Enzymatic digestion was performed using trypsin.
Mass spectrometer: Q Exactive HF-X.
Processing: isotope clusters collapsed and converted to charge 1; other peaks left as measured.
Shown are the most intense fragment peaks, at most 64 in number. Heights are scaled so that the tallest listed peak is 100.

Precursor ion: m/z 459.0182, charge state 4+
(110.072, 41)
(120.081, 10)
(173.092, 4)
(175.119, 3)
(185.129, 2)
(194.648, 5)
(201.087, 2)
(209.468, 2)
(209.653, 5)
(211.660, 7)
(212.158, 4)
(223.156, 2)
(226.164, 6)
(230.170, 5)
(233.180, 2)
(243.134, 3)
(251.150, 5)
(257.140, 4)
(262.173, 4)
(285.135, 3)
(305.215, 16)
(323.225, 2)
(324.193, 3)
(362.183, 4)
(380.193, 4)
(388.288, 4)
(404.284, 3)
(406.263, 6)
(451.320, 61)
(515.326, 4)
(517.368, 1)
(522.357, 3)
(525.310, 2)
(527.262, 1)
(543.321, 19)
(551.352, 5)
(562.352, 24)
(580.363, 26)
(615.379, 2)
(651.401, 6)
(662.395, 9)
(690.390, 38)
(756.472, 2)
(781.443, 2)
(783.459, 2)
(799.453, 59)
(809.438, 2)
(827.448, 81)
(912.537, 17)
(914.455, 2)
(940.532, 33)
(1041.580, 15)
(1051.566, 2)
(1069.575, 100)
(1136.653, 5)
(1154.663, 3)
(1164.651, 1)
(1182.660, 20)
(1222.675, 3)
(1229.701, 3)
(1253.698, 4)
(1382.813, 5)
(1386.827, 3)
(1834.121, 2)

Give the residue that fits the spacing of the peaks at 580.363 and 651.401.
Gap of 71.038 observed, consistent with residue mass 71.037 for alanine (A).

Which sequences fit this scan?
  [TMTpro]-THFHLELAEK[TMTpro], 99%

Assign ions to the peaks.
y1 = 451.320 | y1^2 = 226.164 | y2 = 580.363 | y3 = 651.401 | b1 = 406.263 | b2 = 543.321 | b3 = 690.390 | b4 = 827.448 | b5 = 940.532 | b6 = 1069.575 | b7 = 1182.660 | b8 = 1253.698 | y2-H2O = 562.352 | b2-H2O = 525.310 | b4-H2O = 809.438 | b6-H2O = 1051.566 | b7-H2O = 1164.651 | a2 = 515.326 | a3 = 662.395 | a4 = 799.453 | a5 = 912.537 | a6 = 1041.580 | a7 = 1154.663 | int(AE-CO) = 173.092 | int(LA) = 185.129 | int(AE) = 201.087 | int(HL-CO) = 223.156 | int(LE) = 243.134 | int(HL) = 251.150 | int(HF-CO) = 257.140 | int(HF) = 285.135 | int(HLE-H2O) = 362.183 | int(HLE) = 380.193 | int(FHLE) = 527.262 | H immonium = 110.072 | F immonium = 120.081 | whole tag = 305.215

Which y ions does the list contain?
y1, y2 and y3.

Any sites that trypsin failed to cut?
Zero missed sites.